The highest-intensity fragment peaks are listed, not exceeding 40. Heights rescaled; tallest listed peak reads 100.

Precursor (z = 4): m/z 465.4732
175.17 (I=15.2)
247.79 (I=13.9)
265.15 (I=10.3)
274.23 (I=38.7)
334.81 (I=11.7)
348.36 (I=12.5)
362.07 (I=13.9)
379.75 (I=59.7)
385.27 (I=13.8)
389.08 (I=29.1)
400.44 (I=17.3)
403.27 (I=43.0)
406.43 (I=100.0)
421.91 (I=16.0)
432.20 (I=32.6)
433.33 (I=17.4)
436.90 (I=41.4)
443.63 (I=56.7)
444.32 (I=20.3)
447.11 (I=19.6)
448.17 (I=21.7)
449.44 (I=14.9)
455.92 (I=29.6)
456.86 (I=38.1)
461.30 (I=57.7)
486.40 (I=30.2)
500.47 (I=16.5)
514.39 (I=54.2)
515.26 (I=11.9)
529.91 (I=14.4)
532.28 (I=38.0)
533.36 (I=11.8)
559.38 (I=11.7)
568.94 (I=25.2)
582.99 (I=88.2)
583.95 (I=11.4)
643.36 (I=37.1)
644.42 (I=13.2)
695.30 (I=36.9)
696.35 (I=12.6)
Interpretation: DRLEEVREHM[Dioxidation]EEVR, fairly high, 90%
Modified residues: dioxidation on M10
Molecular formula: C74H123N25O29S
Monoisotopic mass: 1857.8639 Da
Precursor mass error: -0.1 ppm
Matched intensity: 50%
Bonds covered: 8 of 13
Precursor neutral mass: 1857.864 Da
Order not shown by the fragments: D1-L3, R7-H9
Fragment annotation: 175.17 y1 | 274.23 y2 | 403.27 y3 | 532.28 y4 | 695.30 y5 | 348.36 y5^2 | 559.38 y8^2 | 406.43 y9^3 | 385.27 b3 | 643.36 b5 | 582.99 b9^2 | 514.39 b8^2 or b4 | 461.30 prec-H2O^4 | 533.36 y4 iso1 | 644.42 b5 iso1 | 696.35 y5 iso1

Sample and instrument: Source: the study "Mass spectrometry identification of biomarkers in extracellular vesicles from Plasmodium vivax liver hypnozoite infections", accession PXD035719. Conditions of this sample: material: plasma extracellular vesicles. enzyme=trypsin. Mass spectrometer: Orbitrap Fusion Lumos. Fragmentation method: HCD. MS2 resolution: low (0.5 m/z tolerance).